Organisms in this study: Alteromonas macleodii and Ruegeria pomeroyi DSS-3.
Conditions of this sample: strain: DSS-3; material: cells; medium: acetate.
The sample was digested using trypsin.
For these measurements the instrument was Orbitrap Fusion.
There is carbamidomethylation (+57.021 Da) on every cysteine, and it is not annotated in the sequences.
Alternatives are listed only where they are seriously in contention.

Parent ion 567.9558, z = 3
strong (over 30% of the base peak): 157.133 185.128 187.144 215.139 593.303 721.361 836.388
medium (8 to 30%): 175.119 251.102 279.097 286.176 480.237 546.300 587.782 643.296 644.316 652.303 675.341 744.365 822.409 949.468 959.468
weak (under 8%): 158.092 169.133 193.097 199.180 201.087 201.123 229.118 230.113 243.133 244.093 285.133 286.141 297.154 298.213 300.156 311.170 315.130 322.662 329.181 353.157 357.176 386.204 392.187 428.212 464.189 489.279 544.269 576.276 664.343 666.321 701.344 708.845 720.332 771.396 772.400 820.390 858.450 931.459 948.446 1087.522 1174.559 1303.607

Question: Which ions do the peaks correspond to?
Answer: int IA-CO 157.133 | y1-NH3 158.092 | y1 175.119 | int IA 185.128 | a2 187.144 | b2 215.139 | int IE 243.133 | int HF 285.133 | b3 286.176 | int IAI 298.213 | int SGAH 353.157 | y8^2+ 480.237 | y4 489.279 | y10^2+ 544.269 | y5 546.300 | y11^2+ 587.782 | y12-H2O^2+ 643.296 | y12^2+ 652.303 | y6 675.341 | y13^2+ 708.845 | y14^2+ 744.365 | y7 822.409 | y8 959.468 | y10 1087.522 | y11 1174.559 | y12 1303.607

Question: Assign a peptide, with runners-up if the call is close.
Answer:
#1 TIAIESGAHFEGSVQR | 99%

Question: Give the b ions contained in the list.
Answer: b2 and b3.

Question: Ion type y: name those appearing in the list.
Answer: y1, y4, y5, y6, y7, y8, y10, y11, y12, y13 and y14.

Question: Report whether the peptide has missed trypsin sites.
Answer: None were missed.

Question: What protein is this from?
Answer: Uncharacterized protein (SPO2231, Q5LR98, Ruegeria pomeroyi), residues 127 to 142.